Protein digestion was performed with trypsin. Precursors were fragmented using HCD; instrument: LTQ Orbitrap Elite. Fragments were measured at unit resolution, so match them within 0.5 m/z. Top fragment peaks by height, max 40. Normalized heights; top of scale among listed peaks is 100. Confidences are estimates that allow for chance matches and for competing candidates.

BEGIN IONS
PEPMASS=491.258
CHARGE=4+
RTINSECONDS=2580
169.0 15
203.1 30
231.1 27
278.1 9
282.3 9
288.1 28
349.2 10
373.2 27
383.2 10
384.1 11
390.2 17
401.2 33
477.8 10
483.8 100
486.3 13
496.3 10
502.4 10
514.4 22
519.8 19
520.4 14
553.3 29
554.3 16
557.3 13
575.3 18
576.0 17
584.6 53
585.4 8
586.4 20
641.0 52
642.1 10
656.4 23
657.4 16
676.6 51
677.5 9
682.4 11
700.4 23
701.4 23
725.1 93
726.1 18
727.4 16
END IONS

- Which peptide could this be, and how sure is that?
  #1 TEGIIPAIESSHAVAHAMK (confidence 99%)

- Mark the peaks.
  203.1 (a_2) | 231.1 (b_2) | 278.1 (y_2) | 288.1 (b_3) | 349.2 (y_3) | 373.2 (a_4) | 383.2 (b_4-H2O) | 401.2 (b_4) | 483.8 (y_14+++) | 486.3 (y_4) | 514.4 (b_5) | 519.8 (y_10++) | 557.3 (y_5) | 584.6 (y_11++) | 641.0 (y_12++) | 656.4 (y_6) | 676.6 (y_13++) | 682.4 (b_7) | 725.1 (y_14++) | 727.4 (y_7)

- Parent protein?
  Tryptophan synthase beta chain (trpB, B8I0V2, Ruminiclostridium cellulolyticum), residues 340 to 358.

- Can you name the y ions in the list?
  y2, y3, y4, y5, y6, y7, y10, y11, y12, y13 and y14.

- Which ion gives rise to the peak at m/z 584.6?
  The peak at m/z 584.6 is y_11++: the last 11 residues (ESSHAVAHAMK), charge 2+.